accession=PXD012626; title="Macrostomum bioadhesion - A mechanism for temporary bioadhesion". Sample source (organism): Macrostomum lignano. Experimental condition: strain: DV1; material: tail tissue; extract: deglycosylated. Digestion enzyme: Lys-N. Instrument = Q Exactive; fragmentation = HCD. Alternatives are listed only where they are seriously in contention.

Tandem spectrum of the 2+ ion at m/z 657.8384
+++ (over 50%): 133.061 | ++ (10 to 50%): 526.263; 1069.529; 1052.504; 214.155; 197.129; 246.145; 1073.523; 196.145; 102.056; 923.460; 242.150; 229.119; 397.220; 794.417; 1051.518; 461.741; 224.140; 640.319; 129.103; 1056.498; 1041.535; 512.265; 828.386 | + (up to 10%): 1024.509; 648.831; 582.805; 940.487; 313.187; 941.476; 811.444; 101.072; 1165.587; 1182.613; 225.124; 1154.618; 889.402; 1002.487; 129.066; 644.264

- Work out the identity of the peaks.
  m/z 133.061: y1
m/z 246.145: y2
m/z 889.402: y7
m/z 1002.487: y8
m/z 1073.523: y9
m/z 242.150: b2
m/z 313.187: b3
m/z 811.444: b7
m/z 940.487: b8
m/z 1069.529: b9
m/z 1182.613: b10
m/z 229.119: y2-NH3
m/z 1056.498: y9-NH3
m/z 224.140: b2-H2O
m/z 225.124: b2-NH3
m/z 794.417: b7-NH3
m/z 397.220: b7-H2O(2+)
m/z 923.460: b8-NH3
m/z 461.741: b8-H2O(2+)
m/z 1051.518: b9-H2O
m/z 1052.504: b9-NH3
m/z 526.263: b9-H2O(2+)
m/z 1165.587: b10-NH3
m/z 582.805: b10-H2O(2+)
m/z 101.072: a1
m/z 214.155: a2
m/z 1041.535: a9
m/z 1154.618: a10
m/z 648.831: precursor-H2O(2+)
m/z 102.056: immonium E

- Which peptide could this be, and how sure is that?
  QLAIRNDEELN
Match confidence: near certain, 99%

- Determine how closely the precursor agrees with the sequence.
  theoretical_mz=657.8360; error=+3.6 ppm.

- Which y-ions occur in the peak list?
  y1, y2, y7, y8 and y9.

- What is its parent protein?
  Histone H2A (BOX15_Mlig006486g1, A0A267EPL1), residues 102 to 112; it is shared, with other genes numbering 6.

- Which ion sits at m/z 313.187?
  At m/z 313.187: b3, corresponding to the first 3 residues (QLA), charge 1+.